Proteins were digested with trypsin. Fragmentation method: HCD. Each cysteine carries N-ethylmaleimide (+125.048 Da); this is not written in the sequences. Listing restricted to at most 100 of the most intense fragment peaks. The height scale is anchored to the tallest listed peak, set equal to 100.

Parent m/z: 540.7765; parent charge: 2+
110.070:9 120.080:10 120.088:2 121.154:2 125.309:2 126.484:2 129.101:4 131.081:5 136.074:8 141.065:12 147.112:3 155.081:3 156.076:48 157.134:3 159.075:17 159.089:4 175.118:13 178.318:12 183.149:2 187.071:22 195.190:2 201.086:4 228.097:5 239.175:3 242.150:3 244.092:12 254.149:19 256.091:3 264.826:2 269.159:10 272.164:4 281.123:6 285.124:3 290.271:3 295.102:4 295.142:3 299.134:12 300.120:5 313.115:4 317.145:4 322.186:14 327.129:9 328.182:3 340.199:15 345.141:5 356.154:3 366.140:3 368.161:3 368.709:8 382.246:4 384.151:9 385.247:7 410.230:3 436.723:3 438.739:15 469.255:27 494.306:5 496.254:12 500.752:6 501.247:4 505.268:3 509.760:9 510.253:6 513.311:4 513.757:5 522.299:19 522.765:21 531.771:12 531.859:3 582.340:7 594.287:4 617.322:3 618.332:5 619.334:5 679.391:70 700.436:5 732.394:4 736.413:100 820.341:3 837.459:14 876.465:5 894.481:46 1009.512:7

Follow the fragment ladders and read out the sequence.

The precursor m/z of 540.7765 at charge 2+ translates to a neutral mass of 1079.538 Da.

The y ions, taken from the C-terminus, build up from water plus a proton (19.018):
y1 175.118: +156.100 = R
y2 322.186: +147.068 = F
y3 469.255: +147.069 = F
y4 582.340: +113.085 = L/I
y5 679.391: +97.051 = P
y6 736.413: +57.022 = G
y7 837.459: +101.046 = T
y8 894.481: +57.022 = G
y9 1009.512: +115.031 = D
From the final y ion to the full peptide (MH+): 71.03 = A

b ions read from the N-terminal end; the starting point is a proton (1.007):
b(n) 187.071: +186.064 = tentatively W, or A + D, or E + G, order unknown
b(n) 244.092: +57.021 = G
b(n) 345.141: +101.049 = T

For the matched peptide, ADGTGPIFFR, the calculated mass is 1079.540 Da. The ladders do not distinguish L from I.

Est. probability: 99%
Peak labels: 175.118 y1, 322.186 y2, 469.255 y3, 582.340 y4, 679.391 y5, 340.199 y5^2, 736.413 y6, 368.709 y6^2, 837.459 y7, 894.481 y8, 1009.512 y9, 187.071 b2, 244.092 b3, 345.141 b4, 410.230 y7-H2O^2, 876.465 y8-H2O, 438.739 y8-H2O^2, 496.254 y9-H2O^2, 327.129 b4-H2O, 384.151 b5-H2O, 594.287 b7-H2O, 159.075 a2, 317.145 a4, 531.771 precursor-H2O^2, 155.081 GP internal, 295.142 FF internal, 120.080 immonium F